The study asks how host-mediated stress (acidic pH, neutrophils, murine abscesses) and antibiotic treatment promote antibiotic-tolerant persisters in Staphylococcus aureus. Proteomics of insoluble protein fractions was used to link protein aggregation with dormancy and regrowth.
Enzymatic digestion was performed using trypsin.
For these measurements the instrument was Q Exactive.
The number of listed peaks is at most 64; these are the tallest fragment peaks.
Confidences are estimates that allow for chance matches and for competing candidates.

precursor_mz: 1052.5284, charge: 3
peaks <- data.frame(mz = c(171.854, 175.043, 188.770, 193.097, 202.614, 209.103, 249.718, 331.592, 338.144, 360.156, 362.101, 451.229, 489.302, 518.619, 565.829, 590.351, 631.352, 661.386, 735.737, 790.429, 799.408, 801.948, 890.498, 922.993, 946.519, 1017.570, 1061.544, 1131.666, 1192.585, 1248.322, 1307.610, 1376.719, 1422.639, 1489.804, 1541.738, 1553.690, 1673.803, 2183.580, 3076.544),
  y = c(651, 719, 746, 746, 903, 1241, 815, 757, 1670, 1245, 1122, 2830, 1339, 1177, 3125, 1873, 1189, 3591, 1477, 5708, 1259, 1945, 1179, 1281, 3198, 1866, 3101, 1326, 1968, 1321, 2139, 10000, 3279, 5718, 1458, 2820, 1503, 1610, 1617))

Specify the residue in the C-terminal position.
Lysine (K)

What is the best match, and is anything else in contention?
AHELKPDLILMDLLMDDMDGVEATTQIK
Estimated probability: 0.99
Could also be: -

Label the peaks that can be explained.
b2 (209.103), b3 (338.144), int(LMD) (360.156), int(MDD) (362.101), b4 (451.229), y4 (489.302), b10^2 (565.829), y5 (590.351), b11^2 (631.352), y6 (661.386), y7 (790.429), b14^2 (801.948), y9 (946.519), b9 (1017.570), y10 (1061.544), y11 (1192.585), y12 (1307.610), b12 (1376.719), y13 (1422.639), b13 (1489.804), y14 (1553.690)

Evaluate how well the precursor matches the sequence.
Calculated m/z: 1052.5273; error: +1.1 ppm.

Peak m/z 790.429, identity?
The ion at m/z 790.429 is y7, corresponding to the last 7 residues (EATTQIK), charge 1+.

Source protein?
DNA-binding response regulator (BSZ10_05280, A0ABF7PKX9), residues 44 to 71.